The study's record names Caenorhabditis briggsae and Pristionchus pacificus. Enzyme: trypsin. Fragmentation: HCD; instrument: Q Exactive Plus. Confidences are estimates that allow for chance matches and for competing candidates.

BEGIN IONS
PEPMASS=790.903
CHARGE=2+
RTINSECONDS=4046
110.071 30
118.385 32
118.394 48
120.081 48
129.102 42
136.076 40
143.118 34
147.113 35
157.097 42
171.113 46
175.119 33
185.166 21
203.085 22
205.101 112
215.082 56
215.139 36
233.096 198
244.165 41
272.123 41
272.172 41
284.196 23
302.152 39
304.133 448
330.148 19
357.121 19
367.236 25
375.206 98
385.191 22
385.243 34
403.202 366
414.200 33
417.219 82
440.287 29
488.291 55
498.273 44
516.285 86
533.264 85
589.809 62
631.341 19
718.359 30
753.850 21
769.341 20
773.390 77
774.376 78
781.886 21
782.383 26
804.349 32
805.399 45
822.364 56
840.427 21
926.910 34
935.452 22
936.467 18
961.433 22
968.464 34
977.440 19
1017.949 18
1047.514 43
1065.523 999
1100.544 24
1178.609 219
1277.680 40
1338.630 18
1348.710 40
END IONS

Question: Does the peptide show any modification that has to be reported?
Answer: Negative.

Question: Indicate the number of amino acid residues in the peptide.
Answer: The peptide is 16 residues long.

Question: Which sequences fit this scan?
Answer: TMAVLPYSSGTTGAPK
Assignment confidence: confident

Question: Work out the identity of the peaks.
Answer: y1+ (147.113), y2+ (244.165), y7+ (631.341), y9+ (805.399), y10+ (968.464), y11+ (1065.523), y11++ (533.264), y12+ (1178.609), y12++ (589.809), y13+ (1277.680), y14+ (1348.710), b2+ (233.096), b3+ (304.133), b4+ (403.202), b5+ (516.285), y1-H2O+ (129.102), y11-H2O+ (1047.514), b2-H2O+ (215.082), b4-H2O+ (385.191), b5-H2O+ (498.273), a2+ (205.101), a4+ (375.206), a5+ (488.291), precursor-NH3++ (782.383), AV-CO internal (143.118), AV internal (171.113), MA internal (203.085), AVL internal (284.196), MAV internal (302.152), immonium Y (136.076)

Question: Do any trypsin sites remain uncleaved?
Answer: The peptide contains none.

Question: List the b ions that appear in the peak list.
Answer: b2, b3, b4 and b5.